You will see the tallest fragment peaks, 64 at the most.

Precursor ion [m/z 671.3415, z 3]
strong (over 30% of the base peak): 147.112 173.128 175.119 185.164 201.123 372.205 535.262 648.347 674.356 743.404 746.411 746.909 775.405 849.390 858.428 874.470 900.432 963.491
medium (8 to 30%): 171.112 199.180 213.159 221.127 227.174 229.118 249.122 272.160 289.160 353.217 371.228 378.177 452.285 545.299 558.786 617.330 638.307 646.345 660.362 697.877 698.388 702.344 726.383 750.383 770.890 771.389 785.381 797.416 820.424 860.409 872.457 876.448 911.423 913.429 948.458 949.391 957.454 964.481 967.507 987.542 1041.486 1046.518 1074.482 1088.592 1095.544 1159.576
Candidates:
- LKFATDDSYLDPTNLNGK (high, 90%)
PTMs: none
Theoretical neutral mass: 2010.9898 Da
Matched intensity: 18%
Cleavages seen: 6 of 17
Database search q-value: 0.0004
Measured neutral mass: 2011.003 Da
Order not shown by the fragments: L1-Y9, N14-G17
Assigned peaks: 147.11: y1; 372.21: y7²⁺; 545.30: y5; 558.79: y10-H2O²⁺; 646.35: y6; 743.40: y7; 858.43: y8; 860.41: b8-H2O; 1041.49: b9

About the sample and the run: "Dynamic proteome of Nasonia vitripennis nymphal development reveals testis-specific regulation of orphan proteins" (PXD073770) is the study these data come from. Species sampled: Nasonia vitripennis. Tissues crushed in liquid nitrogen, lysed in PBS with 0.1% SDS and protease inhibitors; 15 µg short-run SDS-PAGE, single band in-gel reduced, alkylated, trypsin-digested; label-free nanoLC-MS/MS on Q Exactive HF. Proteins were cut into peptides with trypsin. MS/MS acquired on Q Exactive HF.